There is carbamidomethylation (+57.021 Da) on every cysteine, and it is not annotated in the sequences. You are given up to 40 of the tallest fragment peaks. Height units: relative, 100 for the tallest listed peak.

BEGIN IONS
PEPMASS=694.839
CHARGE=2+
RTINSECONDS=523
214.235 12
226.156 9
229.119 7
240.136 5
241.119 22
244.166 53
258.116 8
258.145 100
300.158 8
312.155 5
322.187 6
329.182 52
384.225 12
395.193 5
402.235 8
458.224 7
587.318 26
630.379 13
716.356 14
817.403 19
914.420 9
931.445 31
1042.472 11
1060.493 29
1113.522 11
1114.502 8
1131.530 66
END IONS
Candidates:
#1 GK(lac)AENTEGQGTPK (90%)
Theoretical neutral mass: 1387.6579 Da
Intensity explained: 90%
From protein: DnaJ homolog subfamily C member 17 (DNAJC17, Q9NVM6)
Protein's organism: Homo sapiens
Labelled peaks:
* 244.166 = y_2+
* 402.235 = y_4+
* 587.318 = y_6+
* 716.356 = y_7+
* 817.403 = y_8+
* 931.445 = y_9+
* 1060.493 = y_10+
* 1131.530 = y_11+
* 258.145 = b_2+
* 329.182 = b_3+
* 458.224 = b_4+
* 226.156 = y_2-H2O+
* 384.225 = y_4-H2O+
* 914.420 = y_9-NH3+
* 1042.472 = y_10-H2O+
* 1113.522 = y_11-H2O+
* 1114.502 = y_11-NH3+
* 240.136 = b_2-H2O+
* 241.119 = b_2-NH3+
* 312.155 = b_3-NH3+

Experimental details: Sample species: Homo sapiens. Sample conditions: strain: HepG2; material: cells; health: hepatoblastoma; genotype: SIRT1 knockout; extract: lysine lactylation peptide enrichment (pan anti-Kla). Proteins were digested with trypsin. How were the spectra acquired? On Q Exactive HF, using HCD.